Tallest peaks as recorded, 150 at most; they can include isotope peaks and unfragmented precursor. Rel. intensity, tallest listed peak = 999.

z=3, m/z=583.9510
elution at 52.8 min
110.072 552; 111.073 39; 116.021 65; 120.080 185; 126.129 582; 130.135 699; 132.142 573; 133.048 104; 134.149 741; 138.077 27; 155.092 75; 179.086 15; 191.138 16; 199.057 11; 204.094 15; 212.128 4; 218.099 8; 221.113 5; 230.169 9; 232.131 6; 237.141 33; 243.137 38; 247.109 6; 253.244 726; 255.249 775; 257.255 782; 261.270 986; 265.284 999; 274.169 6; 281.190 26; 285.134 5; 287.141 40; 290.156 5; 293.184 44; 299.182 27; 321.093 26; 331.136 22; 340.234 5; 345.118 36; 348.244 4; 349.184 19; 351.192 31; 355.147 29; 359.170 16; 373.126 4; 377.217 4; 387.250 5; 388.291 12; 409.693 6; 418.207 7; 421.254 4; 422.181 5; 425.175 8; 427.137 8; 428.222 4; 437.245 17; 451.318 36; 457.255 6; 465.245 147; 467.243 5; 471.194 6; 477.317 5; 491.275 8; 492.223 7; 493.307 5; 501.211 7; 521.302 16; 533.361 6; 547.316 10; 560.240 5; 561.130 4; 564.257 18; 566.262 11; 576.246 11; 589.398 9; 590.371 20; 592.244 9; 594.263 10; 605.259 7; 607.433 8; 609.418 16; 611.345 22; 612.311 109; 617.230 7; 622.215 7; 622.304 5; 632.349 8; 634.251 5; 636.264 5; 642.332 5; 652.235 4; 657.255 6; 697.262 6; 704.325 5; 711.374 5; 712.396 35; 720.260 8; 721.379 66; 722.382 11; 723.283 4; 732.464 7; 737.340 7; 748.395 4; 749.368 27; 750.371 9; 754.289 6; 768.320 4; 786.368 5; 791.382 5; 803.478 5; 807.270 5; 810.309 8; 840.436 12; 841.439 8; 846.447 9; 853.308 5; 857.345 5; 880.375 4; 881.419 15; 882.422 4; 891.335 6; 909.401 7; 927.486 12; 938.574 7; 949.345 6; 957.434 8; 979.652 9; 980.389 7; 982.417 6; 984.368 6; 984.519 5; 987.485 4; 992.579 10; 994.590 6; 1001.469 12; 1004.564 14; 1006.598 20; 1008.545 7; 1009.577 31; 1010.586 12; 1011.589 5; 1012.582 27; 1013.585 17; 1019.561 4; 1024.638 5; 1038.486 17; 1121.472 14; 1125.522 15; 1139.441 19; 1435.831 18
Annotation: y1 451.32 | y2 611.35 | y3 712.40 | y5 1001.47 | b1 465.25 | b2 612.31 | b3 749.37 | b4 909.40 | b6-H2O 1121.47 | a1 437.25 | a3 721.38 | imm H 110.07 | imm F 120.08 | reporter ion 126.13 | reporter ion 130.14 | reporter ion 132.14 | reporter ion 134.15 | a3 13C 722.38 | b3 13C 750.37
Peptide call: (tmtpro)-C(cam)FHC(cam)ETC(cam)K(tmtpro) (confidence 0.80)
Precursor neutral mass: 1748.831 Da

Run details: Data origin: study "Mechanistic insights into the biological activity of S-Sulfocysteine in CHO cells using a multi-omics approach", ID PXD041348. The sample originates from Cricetulus griseus. Protein cleavage by trypsin. Run on timsTOF Pro.